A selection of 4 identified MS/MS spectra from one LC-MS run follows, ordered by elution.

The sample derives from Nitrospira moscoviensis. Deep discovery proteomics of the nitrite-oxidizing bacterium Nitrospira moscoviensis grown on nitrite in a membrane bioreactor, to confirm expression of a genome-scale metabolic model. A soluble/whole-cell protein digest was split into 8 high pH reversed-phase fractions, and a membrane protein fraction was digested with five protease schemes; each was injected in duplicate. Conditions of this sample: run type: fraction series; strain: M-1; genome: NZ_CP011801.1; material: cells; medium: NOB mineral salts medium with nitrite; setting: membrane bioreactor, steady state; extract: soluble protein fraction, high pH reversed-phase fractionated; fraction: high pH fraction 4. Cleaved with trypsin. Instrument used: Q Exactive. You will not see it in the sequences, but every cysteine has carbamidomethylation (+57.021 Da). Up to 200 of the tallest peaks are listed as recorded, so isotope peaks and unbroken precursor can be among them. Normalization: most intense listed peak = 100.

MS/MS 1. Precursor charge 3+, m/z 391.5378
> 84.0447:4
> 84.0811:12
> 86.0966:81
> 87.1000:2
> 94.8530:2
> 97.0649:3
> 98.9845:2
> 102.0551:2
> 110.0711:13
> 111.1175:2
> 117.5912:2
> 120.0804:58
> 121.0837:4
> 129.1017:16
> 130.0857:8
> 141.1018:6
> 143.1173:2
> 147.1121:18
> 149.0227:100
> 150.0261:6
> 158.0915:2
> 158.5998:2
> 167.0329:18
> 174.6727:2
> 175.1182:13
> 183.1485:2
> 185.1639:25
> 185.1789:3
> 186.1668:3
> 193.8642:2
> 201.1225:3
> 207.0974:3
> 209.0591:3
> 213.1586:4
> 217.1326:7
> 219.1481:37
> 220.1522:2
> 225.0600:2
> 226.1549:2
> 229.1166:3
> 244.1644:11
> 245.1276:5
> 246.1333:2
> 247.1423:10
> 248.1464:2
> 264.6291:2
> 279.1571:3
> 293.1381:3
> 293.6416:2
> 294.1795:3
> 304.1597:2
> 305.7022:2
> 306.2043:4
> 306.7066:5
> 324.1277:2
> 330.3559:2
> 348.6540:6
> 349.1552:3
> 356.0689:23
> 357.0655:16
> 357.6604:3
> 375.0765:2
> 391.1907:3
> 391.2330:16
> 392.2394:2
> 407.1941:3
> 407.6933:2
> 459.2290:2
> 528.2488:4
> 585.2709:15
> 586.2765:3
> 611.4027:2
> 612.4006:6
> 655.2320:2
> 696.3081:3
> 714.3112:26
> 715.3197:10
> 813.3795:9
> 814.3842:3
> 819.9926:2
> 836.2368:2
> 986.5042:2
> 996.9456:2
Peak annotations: 84.0447: Imm-E-H2O, 86.0966: Imm-L/I, 87.1000: Imm-L/I iso1, 102.0551: Imm-E, 110.0711: Imm-H, 120.0804: Imm-F, 121.0837: Imm-F iso1, 158.0915: y1-NH3, 175.1182: y1, 185.1639: a2, 186.1668: a2 iso1, 201.1225: VE-CO internal, 213.1586: b2, 219.1481: VF-CO internal, 220.1522: VF-CO internal iso1, 229.1166: VE internal, 247.1423: VF internal, 248.1464: VF internal iso1, 264.6291: y4²⁺, 293.1381: y5²⁺, 293.6416: y5²⁺ iso1, 304.1597: y2, 324.1277: EGH internal, 348.6540: y6-H2O²⁺, 349.1552: y6-H2O²⁺ iso1, 357.6604: y6²⁺, 407.1941: y7²⁺, 407.6933: y7²⁺ iso1, 528.2488: y4, 585.2709: y5, 586.2765: y5 iso1, 696.3081: y6-H2O, 714.3112: y6, 715.3197: y6 iso1, 813.3795: y7, 814.3842: y7 iso1
Peptide: IVFVEGHSER
Posterior probability: 0.99
Formula: C52H81N15O16 | Protein's organism: Nitrospira moscoviensis

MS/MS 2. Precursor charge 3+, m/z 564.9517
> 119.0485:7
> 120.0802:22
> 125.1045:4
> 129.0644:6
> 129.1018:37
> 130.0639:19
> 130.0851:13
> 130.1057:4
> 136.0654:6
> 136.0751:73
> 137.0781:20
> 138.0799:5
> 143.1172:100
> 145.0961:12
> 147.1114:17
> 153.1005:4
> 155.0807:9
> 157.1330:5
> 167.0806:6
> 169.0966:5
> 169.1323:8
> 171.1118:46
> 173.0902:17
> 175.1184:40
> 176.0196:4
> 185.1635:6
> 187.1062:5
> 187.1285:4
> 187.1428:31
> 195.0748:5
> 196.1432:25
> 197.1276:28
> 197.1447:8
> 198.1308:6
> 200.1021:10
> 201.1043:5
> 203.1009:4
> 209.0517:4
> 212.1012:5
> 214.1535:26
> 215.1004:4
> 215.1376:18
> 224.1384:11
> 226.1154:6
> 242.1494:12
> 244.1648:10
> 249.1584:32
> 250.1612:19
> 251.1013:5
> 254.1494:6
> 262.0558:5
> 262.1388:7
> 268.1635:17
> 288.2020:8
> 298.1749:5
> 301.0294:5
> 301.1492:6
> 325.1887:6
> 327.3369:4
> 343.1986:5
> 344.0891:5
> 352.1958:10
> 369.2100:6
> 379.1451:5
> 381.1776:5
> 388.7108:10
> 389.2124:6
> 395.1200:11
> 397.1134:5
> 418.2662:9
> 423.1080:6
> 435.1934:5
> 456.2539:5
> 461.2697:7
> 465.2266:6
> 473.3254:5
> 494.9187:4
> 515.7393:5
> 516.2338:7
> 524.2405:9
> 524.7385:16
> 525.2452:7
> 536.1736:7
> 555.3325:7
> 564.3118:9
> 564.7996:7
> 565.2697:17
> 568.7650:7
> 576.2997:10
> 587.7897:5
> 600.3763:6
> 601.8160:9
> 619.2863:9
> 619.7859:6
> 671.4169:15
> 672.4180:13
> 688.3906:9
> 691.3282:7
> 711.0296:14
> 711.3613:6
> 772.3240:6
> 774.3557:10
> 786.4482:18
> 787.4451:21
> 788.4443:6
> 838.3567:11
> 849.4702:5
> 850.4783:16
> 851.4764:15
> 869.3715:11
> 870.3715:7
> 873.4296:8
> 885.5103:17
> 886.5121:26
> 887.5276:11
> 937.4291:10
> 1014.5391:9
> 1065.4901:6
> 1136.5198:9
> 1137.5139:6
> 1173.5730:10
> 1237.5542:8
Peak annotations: 129.1018: y1-H2O, 130.0851: y1-NH3, 130.1057: y1-H2O iso1, 143.1172: a2, 147.1114: y1, 153.1005: b2-H2O, 171.1118: b2, 187.1062: y3-NH3²⁺, 214.1535: a3, 224.1384: b3-H2O, 242.1494: b3, 262.1388: y2, 301.1492: TAQ internal, 325.1887: b4-H2O, 343.1986: b4, 461.2697: y4, 524.2405: y9-H2O²⁺, 524.7385: y9-NH3²⁺, 525.2452: y9-NH3²⁺ iso1, 568.7650: y10²⁺, 576.2997: y5, 619.2863: y11²⁺, 619.7859: y11²⁺ iso1, 691.3282: y6, 774.3557: y7-CH4SO, 838.3567: y7, 873.4296: y8-CH4SO, 937.4291: y8, 1065.4901: y9, 1136.5198: y10, 1137.5139: y10 iso1, 1173.5730: y11-CH4SO, 1237.5542: y11
Peptide: GLATITAQVM[+15.9949]DDAKDK
Posterior probability: 0.99
Formula: C70H121N19O27S | Protein's organism: Nitrospira moscoviensis
Looks chimeric with: QIVDAQAIIR, 2+, precursor 563.83. Ions: 175.1184: y1, 288.2020: y2, 600.3763: y5, 671.4169: y6, 786.4482: y7, 885.5103: y8

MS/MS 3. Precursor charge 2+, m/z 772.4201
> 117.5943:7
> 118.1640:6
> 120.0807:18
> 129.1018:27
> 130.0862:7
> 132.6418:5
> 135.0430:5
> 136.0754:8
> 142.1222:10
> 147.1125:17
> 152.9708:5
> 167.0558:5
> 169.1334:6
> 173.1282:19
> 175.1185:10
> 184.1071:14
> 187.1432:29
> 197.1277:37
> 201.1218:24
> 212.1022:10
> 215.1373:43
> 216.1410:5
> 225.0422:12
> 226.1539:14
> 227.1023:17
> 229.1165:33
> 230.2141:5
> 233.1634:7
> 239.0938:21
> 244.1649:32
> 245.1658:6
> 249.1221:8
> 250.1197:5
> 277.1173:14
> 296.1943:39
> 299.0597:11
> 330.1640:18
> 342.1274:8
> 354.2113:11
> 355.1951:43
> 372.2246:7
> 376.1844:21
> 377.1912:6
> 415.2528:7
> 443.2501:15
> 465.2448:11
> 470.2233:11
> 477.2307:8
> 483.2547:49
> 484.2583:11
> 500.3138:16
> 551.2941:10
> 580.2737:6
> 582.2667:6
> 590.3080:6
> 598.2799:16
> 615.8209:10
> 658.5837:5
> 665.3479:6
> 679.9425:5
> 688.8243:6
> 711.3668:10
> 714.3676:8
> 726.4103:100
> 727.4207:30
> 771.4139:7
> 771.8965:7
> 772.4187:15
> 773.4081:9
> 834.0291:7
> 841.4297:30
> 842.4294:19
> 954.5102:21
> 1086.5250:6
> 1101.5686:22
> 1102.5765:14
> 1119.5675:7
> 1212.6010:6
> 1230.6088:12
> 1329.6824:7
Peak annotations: 120.0807: Imm-F, 129.1018: y1-H2O, 130.0862: y1-NH3, 147.1125: y1, 173.1282: TV-CO internal, 187.1432: a2, 197.1277: b2-H2O, 201.1218: TV internal, 215.1373: b2, 216.1410: b2 iso1, 226.1539: y2-H2O, 227.1023: PE internal, 229.1165: VE internal, 244.1649: y2, 245.1658: y2 iso1, 249.1221: EF-CO internal, 277.1173: EF internal, 296.1943: b3-H2O, 330.1640: TVE internal, 342.1274: DPE internal, 354.2113: y3-H2O, 355.1951: y3-NH3, 372.2246: y3, 376.1844: VEF internal, 377.1912: VEF internal iso1, 415.2528: a4, 443.2501: b4, 470.2233: DPEK internal, 477.2307: TVEF internal, 483.2547: PEKQ internal, 484.2583: PEKQ internal iso1, 500.3138: y4, 551.2941: y9²⁺, 590.3080: b5, 615.8209: y10²⁺, 665.3479: y11²⁺, 726.4103: y6, 772.4187: precursor²⁺, 841.4297: y7, 842.4294: y7 iso1, 954.5102: y8, 1101.5686: y9, 1102.5765: y9 iso1, 1212.6010: y10-H2O, 1230.6088: y10, 1329.6824: y11
Peptide: LTVEFIDPEKQPK
Posterior probability: 0.99
Formula: C71H114N16O22 | Protein's organism: Nitrospira moscoviensis

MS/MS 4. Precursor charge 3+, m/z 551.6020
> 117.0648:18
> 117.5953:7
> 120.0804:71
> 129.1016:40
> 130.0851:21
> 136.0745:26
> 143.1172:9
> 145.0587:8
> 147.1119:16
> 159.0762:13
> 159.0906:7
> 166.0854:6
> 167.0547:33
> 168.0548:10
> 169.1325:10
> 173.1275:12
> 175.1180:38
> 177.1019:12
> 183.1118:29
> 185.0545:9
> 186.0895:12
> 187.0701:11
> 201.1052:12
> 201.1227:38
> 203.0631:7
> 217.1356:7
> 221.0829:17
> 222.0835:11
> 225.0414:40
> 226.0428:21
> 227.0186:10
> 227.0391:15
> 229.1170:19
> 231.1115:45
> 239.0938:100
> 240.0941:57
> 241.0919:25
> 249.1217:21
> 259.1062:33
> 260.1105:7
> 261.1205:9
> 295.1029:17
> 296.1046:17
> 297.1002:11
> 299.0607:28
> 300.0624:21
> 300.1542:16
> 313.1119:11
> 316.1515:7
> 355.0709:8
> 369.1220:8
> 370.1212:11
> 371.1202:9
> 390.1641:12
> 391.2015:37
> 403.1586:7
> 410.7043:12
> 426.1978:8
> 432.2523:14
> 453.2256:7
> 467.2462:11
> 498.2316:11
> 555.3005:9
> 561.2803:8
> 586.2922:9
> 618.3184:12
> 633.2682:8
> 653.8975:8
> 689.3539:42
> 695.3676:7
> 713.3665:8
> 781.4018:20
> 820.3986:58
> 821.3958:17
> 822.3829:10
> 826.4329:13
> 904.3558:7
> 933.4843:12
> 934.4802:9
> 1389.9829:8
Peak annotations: 120.0804: Imm-F, 175.1180: y1, 249.1217: a2, 259.1062: b2-H2O, 260.1105: b2-H2O iso1, 300.1542: LDA internal, 316.1515: SLD internal, 403.1586: b4-H2O, 410.7043: y7²⁺, 432.2523: y3, 467.2462: y8²⁺, 618.3184: y5, 689.3539: y6, 820.3986: y7, 821.3958: y7 iso1, 933.4843: y8, 934.4802: y8 iso1
Peptide: EFGSLDAIMAADKER
Posterior probability: 0.90
Formula: C70H113N19O25S | Protein's organism: Nitrospira moscoviensis